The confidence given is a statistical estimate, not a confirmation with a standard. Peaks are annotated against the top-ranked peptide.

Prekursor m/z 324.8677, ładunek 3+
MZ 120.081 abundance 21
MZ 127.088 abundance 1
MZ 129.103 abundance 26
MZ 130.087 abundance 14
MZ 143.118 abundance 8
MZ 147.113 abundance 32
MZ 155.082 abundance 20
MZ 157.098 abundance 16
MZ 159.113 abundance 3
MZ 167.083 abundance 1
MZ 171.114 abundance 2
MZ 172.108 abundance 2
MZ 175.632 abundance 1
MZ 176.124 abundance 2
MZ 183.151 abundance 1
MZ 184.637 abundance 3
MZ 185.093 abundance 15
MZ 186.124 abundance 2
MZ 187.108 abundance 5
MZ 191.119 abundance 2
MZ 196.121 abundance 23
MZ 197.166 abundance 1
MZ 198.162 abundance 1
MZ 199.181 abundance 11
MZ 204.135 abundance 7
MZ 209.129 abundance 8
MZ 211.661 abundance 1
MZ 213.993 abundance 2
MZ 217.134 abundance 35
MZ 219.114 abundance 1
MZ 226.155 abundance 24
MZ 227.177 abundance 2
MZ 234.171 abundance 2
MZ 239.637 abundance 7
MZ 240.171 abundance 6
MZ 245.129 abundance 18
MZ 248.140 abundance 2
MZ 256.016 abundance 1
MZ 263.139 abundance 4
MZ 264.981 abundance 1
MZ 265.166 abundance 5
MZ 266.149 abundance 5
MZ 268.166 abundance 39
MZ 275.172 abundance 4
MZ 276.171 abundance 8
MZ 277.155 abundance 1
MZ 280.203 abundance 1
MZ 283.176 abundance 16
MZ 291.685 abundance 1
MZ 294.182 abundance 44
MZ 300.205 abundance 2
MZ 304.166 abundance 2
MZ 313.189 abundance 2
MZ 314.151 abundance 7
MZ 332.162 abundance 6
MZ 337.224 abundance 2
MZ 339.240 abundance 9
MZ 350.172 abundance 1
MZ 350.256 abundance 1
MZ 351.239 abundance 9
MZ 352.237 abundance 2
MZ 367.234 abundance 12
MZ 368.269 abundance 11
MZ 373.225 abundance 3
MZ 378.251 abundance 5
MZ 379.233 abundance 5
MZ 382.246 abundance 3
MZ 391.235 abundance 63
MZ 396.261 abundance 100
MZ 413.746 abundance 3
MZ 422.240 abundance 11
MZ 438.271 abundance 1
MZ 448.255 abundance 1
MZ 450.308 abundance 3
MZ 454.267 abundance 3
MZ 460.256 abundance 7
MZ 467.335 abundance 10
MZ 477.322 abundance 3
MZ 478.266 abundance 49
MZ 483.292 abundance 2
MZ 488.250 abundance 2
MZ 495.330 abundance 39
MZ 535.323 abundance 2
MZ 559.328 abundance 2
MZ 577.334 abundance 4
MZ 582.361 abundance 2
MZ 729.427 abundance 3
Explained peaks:
- 147.113: y1 +K
- 294.182: y2 +F
- 391.235: y3 +P
- 196.121: y3++
- 478.266: y4 +S
- 239.637: y4++
- 577.334: y5 +V
- 226.155: b2 +KP
- 283.176: b3 +G
- 396.261: b4 +I
- 495.330: b5 +V
- 582.361: b6 +S
- 291.685: b6++
- 413.746: b8++ +PF
- 129.103: y1-H2O
- 130.087: y1-NH3
- 276.171: y2-H2O
- 277.155: y2-NH3
- 373.225: y3-H2O
- 460.256: y4-H2O
- 559.328: y5-H2O
- 729.427: y7-H2O
- 209.129: b2-NH3
- 265.166: b3-H2O
- 266.149: b3-NH3
- 378.251: b4-H2O
- 379.233: b4-NH3
- 477.322: b5-H2O
- 198.162: a2
- 368.269: a4
- 467.335: a5
- 127.088: internal PG-CO
- 143.118: internal GI-CO
- 155.082: internal PG
- 157.098: internal SP-CO
- 159.113: internal VS-CO
- 167.083: internal SP-H2O
- 171.114: internal GI
- 185.093: internal SP
- 187.108: internal VS
- 217.134: internal PF-CO
- 245.129: internal PF
- 268.166: internal PGI
- 314.151: internal SPF-H2O
- 332.162: internal SPF
- 367.234: internal PGIV
- 454.267: internal PGIVS
- 120.081: immonium F
Top hit: KPGIVSPFK
Assignment confidence: 99%
Precursor error: +0.9 ppm
Intensity explained: 86%
Source protein: Cerebral cavernous malformations 2 protein (CCM2, Q9BSQ5)
Species: Homo sapiens
Order not fixed by the main ion series: K1-P2

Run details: Biological source: Homo sapiens. Peptides were generated by digestion with trypsin. The method of fragmentation was HCD.